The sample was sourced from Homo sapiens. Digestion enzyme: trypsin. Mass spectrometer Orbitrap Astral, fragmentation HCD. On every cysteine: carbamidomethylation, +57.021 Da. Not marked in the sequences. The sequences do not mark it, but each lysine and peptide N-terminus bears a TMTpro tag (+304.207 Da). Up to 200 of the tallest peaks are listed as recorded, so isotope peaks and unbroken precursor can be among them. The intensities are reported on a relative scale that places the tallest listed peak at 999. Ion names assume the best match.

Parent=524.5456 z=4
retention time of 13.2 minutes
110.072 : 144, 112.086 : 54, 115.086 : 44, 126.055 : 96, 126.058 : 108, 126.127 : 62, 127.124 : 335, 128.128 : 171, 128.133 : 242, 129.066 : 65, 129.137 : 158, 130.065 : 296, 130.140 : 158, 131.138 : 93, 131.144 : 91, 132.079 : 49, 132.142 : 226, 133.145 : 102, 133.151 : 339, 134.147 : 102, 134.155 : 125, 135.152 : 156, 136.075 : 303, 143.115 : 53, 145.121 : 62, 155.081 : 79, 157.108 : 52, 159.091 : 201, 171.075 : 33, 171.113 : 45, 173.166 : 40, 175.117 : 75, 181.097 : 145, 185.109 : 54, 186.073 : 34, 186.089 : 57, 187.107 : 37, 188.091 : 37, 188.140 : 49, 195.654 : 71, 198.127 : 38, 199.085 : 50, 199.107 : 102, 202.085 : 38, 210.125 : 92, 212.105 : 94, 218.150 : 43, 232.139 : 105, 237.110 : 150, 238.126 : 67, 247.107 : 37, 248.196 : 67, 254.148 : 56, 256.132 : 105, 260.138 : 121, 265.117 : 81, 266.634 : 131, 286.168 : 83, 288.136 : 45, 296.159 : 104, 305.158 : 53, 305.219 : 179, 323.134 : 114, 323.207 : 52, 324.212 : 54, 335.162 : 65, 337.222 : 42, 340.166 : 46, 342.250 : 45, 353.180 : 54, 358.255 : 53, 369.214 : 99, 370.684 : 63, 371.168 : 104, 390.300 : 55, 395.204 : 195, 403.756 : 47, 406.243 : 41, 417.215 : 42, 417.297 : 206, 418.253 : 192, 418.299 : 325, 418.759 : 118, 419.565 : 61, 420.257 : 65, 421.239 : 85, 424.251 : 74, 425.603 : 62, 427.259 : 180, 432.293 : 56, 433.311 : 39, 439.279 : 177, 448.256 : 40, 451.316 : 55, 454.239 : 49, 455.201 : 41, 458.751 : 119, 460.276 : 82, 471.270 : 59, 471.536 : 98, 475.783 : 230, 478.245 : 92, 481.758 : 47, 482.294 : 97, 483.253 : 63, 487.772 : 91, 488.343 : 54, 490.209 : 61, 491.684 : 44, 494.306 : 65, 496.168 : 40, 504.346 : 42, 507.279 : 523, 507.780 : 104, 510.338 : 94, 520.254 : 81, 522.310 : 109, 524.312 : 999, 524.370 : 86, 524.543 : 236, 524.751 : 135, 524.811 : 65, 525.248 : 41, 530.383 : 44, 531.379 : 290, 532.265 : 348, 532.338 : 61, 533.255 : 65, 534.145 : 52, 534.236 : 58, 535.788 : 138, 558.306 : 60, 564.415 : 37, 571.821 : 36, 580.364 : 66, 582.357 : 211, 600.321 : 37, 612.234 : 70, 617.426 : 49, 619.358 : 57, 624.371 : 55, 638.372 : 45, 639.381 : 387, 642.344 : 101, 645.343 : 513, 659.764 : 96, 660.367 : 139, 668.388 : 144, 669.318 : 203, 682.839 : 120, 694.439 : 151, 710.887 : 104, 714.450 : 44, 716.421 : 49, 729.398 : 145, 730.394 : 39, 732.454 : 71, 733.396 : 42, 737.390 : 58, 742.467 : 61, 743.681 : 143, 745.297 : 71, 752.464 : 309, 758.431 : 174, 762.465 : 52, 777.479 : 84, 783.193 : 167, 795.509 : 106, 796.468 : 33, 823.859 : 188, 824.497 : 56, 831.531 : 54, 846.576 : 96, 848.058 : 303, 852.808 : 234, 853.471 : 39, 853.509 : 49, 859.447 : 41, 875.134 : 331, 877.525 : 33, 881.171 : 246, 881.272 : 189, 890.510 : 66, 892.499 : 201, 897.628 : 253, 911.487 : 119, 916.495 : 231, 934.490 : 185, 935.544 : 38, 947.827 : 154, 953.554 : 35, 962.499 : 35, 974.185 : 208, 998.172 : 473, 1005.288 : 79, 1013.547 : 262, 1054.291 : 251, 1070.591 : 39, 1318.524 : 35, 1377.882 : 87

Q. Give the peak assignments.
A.
  175.117 y1 +R
  232.139 y2 +G
  395.204 y3 +Y
  532.265 y4 +H
  266.634 y4^2
  645.343 y5 +L
  758.431 y6 +L
  916.495 y8 +GT
  458.751 y8^2
  1013.547 y9 +P
  507.279 y9^2
  418.299 b1 +I
  531.379 b2 +L
  694.439 b3 +Y
  157.108 y1-H2O
  421.239 y7-H2O^2
  777.479 b4-H2O
  390.300 a1
  524.543 parent^4
  369.214 PGTL internal
  482.294 PGTLL internal
  110.072 imm. H
  112.086 imm. R-NH3
  136.075 imm. Y
  159.091 imm. W
  126.127 reporter ion
  127.124 reporter ion
  128.128 reporter ion
  128.133 reporter ion
  129.137 reporter ion
  130.140 reporter ion
  131.138 reporter ion
  131.144 reporter ion
  132.142 reporter ion
  133.145 reporter ion
  133.151 reporter ion
  134.147 reporter ion
  134.155 reporter ion
  135.152 reporter ion
  507.780 y9^2 13C

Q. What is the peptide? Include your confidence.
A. ILYTWTPGTLLHYGR, firm, 99%

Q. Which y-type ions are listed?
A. y1, y2, y3, y4, y5, y6, y8 and y9.

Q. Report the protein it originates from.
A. Synaptojanin-1 (SYNJ1, O43426), residues 837 to 851.

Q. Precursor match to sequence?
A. Theory gives m/z 524.5469; the error is then -2.6 ppm.

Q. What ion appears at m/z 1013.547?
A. The peak at m/z 1013.547 belongs to y9, i.e. the last 9 residues (PGTLLHYGR), charge 1+.